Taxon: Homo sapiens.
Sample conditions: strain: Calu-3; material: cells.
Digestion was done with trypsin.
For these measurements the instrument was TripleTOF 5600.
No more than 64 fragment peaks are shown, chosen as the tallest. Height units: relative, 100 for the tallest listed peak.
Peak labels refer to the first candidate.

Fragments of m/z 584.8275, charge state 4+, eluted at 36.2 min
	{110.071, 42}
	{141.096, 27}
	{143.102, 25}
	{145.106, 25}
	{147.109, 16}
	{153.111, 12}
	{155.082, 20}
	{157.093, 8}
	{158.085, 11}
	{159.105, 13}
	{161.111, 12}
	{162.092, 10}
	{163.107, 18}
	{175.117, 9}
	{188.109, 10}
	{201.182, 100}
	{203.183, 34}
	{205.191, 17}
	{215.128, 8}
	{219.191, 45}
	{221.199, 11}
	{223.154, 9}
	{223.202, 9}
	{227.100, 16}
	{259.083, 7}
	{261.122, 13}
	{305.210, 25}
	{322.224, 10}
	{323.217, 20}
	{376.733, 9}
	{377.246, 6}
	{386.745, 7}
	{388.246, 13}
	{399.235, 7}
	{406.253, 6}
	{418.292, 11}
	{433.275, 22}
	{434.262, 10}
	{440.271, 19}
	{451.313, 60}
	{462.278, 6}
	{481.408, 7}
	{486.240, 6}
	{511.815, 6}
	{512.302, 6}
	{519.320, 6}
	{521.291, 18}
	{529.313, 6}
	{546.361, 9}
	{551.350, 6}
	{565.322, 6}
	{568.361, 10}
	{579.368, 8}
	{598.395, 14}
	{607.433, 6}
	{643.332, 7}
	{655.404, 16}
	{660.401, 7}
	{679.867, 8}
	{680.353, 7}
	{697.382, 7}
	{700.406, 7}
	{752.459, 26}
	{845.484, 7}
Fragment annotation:
m/z 451.313: y1
m/z 598.395: y2
m/z 655.404: y3
m/z 752.459: y4
m/z 376.733: y4++
m/z 406.253: b1
m/z 521.291: b2
m/z 679.867: b6++
m/z 305.210: whole tag
Ranked matches:
1. (itraq8)-TDFK(itraq8)EEPEPGFK(itraq8) (confidence 99%)
Chemical formula: C86[13C]21H166N23[15N]3O31; Calculated monoisotopic mass: 2335.2828 Da; Precursor mass error: -0.8 ppm; Intensity explained: 19%; Backbone bonds with an ion: 7 of 11; Species: Homo sapiens; Measured neutral mass: 2335.281 Da; Order taken from the database: F3-E6, P7-E8